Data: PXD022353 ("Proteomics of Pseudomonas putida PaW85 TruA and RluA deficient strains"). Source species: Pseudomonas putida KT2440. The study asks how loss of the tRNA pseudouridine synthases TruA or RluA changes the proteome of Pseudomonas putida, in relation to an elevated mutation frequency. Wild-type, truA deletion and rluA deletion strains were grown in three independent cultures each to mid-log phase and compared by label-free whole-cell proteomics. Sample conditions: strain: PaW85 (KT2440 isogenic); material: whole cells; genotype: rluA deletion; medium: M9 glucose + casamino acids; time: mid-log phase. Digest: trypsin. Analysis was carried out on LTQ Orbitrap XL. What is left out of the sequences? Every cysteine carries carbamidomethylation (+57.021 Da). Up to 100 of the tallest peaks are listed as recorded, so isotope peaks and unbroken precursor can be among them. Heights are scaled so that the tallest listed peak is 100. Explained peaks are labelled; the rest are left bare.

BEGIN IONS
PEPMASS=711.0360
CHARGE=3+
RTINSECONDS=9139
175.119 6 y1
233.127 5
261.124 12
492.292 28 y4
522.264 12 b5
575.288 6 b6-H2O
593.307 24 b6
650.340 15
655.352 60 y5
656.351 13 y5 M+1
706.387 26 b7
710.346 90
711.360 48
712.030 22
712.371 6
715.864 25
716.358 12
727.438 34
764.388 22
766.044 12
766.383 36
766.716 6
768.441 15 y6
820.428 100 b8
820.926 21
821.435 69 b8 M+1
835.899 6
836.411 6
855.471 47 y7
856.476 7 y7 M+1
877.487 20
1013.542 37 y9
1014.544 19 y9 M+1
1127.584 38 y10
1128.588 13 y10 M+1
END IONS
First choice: EAIHAALNPSNGTSLYFVAR
Confidence: 99%
Elemental formula: C95H147N27O29
Precursor error: +0.2 ppm
Cleavages seen: 11 of 19
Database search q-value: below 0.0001
Source protein: Endolytic murein transglycosylase (yceG, Q88LL2)
Residues: 300-319
Taxon: Pseudomonas putida
Neutral mass: 2130.086 Da